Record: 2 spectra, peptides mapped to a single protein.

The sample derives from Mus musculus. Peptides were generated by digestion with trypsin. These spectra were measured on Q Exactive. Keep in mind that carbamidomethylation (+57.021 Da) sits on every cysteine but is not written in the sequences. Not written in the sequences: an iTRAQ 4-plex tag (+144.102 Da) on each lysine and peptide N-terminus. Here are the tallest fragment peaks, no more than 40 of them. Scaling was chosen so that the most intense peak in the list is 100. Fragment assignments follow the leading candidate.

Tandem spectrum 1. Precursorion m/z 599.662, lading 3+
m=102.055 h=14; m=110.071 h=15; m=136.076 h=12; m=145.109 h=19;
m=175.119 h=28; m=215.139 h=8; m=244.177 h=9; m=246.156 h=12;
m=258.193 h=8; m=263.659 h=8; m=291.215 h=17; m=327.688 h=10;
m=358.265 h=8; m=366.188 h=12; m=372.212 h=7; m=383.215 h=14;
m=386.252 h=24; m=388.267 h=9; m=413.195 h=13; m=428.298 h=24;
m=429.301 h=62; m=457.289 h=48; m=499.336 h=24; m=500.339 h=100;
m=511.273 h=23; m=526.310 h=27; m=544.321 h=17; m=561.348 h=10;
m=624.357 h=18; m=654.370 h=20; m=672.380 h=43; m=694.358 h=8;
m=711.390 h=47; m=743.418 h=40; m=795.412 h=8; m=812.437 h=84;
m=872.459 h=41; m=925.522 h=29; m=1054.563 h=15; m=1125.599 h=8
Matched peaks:
  175.119 y1 +R
  246.156 y2 +A
  383.215 y3 +H
  511.273 y4 +Q
  624.357 y5 +L
  711.390 y6 +S
  812.437 y7 +T
  925.522 y8 +I
  1054.563 y9 +E
  1125.599 y10 +A
  258.193 b1 +L
  386.252 b2 +Q
  457.289 b3 +A
  544.321 b4 +S
  672.380 b5 +Q
  743.418 b6 +A
  872.459 b7 +E
  366.188 y3-NH3
  694.358 y6-NH3
  795.412 y7-NH3
  526.310 b4-H2O
  654.370 b5-H2O
  215.139 int IT
  102.055 Imm-E
  110.071 Imm-H
  145.109 intact tag
Match: LQASQAEITSLQHAR (0.99)

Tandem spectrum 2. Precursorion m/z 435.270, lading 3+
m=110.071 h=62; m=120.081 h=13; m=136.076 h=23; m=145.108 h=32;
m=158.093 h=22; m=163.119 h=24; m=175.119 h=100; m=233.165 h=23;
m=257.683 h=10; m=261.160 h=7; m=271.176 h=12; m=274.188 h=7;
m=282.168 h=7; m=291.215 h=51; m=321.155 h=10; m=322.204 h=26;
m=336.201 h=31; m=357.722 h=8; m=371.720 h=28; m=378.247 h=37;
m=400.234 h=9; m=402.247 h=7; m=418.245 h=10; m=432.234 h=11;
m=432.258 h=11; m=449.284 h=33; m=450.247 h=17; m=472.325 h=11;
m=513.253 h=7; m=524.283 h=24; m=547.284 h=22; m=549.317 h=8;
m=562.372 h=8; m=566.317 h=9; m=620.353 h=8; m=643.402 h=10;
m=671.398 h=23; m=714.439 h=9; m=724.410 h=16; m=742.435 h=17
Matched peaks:
  291.215 y1 +K
  378.247 y2 +S
  449.284 y3 +A
  562.372 y4 +L
  671.398 b4
  336.201 b4++
  742.435 b5 +A
  371.720 b5++
  274.188 y1-NH3
  432.258 y3-NH3
  643.402 a4
  714.439 a5
  145.108 intact tag
Match: RLQEALASK (0.99)

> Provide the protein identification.
Golgin subfamily A member 3 (Golga3, P55937).

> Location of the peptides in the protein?
LQASQAEITSLQHAR (557-571), RLQEALASK (1005-1013).

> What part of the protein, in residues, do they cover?
Sequence coverage: 24/1487 residues, 2%.